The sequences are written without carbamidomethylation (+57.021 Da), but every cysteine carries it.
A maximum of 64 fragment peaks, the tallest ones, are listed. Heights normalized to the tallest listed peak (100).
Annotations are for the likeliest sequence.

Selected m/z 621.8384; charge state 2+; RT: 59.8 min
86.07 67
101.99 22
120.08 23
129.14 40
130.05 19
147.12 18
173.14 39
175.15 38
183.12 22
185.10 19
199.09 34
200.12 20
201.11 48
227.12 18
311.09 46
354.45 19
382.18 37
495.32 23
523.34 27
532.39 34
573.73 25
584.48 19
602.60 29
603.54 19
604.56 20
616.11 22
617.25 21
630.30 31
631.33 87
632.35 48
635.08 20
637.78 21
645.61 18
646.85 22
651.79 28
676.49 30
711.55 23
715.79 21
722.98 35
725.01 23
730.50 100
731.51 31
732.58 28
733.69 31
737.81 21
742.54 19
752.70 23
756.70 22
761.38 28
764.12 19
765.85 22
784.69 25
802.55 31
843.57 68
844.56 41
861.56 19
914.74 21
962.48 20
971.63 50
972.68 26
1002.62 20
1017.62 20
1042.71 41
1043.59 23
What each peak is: 175.15 -> y1, 532.39 -> y4, 631.33 -> y5, 730.50 -> y6, 843.57 -> y7, 914.74 -> y8, 971.63 -> y9, 1042.71 -> y10, 201.11 -> b2, 711.55 -> b8, 183.12 -> b2-H2O, 382.18 -> b5-H2O, 495.32 -> b6-H2O, 173.14 -> a2, 86.07 -> Imm-L/I, 731.51 -> y6 isotope, 844.56 -> y7 isotope, 972.68 -> y9 isotope, 1043.59 -> y10 isotope
Peptide: EAAGALVVLEDR, 0.99
Precursor error: +0.5 ppm
Share of listed intensity explained: 42%
Bond coverage: 8 of 11
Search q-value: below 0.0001
Protein's organism: Toxoplasma gondii
Observed mass: 1241.662 Da
Stretches of unproven order: E1-A2, L9-D11

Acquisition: Species sampled: Toxoplasma gondii. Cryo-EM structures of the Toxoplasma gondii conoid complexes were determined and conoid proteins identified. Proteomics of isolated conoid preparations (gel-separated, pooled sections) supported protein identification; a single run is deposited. Protease: trypsin. Measurements were performed with Orbitrap Eclipse as the instrument. MS2 resolution: low (0.5 m/z tolerance).